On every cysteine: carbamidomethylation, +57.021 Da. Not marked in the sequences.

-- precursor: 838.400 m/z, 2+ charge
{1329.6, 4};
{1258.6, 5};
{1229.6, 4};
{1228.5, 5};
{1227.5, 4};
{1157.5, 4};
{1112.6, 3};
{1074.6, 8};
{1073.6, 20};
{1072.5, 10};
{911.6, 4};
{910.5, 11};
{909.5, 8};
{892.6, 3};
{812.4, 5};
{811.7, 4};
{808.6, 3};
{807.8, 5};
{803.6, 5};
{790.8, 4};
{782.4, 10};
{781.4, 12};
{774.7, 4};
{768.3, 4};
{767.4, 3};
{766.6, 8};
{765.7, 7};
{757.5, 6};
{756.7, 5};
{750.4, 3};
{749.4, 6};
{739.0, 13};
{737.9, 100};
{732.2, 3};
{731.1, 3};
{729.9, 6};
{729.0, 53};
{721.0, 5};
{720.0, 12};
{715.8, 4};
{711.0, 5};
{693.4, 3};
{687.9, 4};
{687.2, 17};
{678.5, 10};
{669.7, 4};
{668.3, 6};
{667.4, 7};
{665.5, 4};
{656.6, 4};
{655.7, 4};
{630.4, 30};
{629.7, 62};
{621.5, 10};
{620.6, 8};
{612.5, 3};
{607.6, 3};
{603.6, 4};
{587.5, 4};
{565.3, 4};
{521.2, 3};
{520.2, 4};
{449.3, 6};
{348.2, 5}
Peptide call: SDTN(deam)GKYKNFATSNK
P(correct): 70%
Other possibilities: SDTNGKYKN(deam)FATSNK (prob. 10%); none of these (prob. 20%)
Protein's organism: Homo sapiens
Neutral mass: 1674.785 Da
Fragment ions (first sequence):
y3: 348.2
y4: 449.3
y5: 520.2
y11-H2O(2+): 620.6
y11(2+): 629.7
y6: 667.4
y12(2+): 687.2
b7-H2O: 749.4
b7: 767.4
y7: 781.4
y8-NH3: 892.6
y8: 909.5
y9: 1072.5
b11: 1227.5

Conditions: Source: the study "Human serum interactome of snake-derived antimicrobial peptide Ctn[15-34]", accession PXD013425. Organism: Homo sapiens. The protease here was trypsin. Recorded with CID fragmentation (instrument: LTQ Orbitrap Velos). Expect fragment mass errors of up to 0.5 m/z.